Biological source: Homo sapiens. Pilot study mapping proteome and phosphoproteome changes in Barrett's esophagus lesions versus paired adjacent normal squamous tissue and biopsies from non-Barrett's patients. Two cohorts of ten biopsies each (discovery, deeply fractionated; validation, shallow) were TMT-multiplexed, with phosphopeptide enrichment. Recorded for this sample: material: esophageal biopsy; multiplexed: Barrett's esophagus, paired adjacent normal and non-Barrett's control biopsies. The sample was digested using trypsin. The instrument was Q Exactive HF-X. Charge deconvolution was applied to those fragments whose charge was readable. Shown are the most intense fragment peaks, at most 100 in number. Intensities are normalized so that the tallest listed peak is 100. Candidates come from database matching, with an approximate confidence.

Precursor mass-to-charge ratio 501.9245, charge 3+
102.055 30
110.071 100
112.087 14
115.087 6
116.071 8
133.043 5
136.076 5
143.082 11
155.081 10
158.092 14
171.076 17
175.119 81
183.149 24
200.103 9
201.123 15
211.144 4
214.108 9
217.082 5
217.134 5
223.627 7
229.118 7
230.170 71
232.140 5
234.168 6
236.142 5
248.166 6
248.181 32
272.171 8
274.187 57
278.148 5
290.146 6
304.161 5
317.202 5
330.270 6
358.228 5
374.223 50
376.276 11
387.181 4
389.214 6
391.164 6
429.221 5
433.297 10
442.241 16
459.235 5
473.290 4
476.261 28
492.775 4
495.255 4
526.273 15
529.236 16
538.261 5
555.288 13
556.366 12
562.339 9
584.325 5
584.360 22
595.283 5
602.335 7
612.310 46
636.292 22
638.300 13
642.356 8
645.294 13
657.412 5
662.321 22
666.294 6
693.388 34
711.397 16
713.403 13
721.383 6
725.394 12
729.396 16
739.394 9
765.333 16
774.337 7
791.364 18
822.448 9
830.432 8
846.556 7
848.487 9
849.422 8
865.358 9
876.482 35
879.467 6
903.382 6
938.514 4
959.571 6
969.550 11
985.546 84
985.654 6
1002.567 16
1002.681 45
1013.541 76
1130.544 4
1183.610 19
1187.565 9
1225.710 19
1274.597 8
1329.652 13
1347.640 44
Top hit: [TMT6plex]-SGPLEESERDR
Estimated probability: 0.99
Formula: C58[13C]4H103N18[15N]O24 | Error: -0.7 ppm | Intensity explained: 26% | Bonds covered: 8 of 10 | Protein: Coiled-coil domain-containing protein 9 (CCDC9, Q9Y3X0) | Protein's organism: Homo sapiens | Order not fixed by the main ion series: P3-L4, S7-E8
Fragment ions: {"imm E": 102.055, "imm R-NH3": 112.087, "y1-NH3": 158.092, "y1": 175.119, "y3 2+": 223.627, "whole tag": 230.170, "y2": 290.146, "b1": 317.202, "b2": 374.223, "y6-H2O 2+": 387.181, "y3-NH3": 429.221, "a4": 556.366, "b4": 584.360, "y5-NH3": 645.294, "y5": 662.321, "b5": 713.403, "y6-NH3": 774.337, "y6": 791.364, "y7-NH3": 903.382, "y9": 1130.544, "y10": 1187.565, "b10": 1329.652}